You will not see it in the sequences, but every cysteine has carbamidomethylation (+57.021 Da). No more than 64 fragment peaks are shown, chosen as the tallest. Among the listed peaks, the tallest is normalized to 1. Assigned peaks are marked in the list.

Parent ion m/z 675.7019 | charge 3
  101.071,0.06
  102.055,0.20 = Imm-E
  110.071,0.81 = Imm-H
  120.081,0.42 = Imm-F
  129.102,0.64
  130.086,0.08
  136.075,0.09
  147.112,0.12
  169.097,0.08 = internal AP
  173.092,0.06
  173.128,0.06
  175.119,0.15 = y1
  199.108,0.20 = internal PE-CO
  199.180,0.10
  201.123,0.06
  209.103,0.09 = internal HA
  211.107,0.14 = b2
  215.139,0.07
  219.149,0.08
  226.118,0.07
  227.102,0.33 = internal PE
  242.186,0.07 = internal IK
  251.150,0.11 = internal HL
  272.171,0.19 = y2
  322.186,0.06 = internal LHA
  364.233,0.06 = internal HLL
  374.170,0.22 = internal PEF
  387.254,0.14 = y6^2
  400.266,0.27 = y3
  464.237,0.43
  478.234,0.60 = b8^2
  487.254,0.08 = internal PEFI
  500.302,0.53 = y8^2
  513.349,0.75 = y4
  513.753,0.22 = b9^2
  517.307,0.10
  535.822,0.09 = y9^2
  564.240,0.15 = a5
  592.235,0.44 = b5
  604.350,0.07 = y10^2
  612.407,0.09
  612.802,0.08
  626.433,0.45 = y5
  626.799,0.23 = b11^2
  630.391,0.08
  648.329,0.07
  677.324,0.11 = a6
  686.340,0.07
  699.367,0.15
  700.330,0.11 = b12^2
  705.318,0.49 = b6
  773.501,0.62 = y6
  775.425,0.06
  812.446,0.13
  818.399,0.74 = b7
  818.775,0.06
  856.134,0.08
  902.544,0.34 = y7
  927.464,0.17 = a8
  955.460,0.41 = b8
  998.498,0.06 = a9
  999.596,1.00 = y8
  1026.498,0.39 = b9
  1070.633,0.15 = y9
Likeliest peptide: LN[-17.0265]EDHLLHAPEFIIKPR
Probability: 70%
Precursor neutral mass: 2024.084 Da

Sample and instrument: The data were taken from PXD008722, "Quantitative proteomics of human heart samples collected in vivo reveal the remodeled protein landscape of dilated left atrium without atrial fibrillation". The sample derives from Homo sapiens. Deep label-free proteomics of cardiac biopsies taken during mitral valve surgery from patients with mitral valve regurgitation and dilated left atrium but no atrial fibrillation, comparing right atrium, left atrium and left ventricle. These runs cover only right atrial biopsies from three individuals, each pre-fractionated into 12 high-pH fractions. Sample details: material: right atrium biopsy; clinical group: mitral valve regurgitation; fraction: 3. Proteolysis was carried out with trypsin. Mass spectrometer Q Exactive, fragmentation HCD.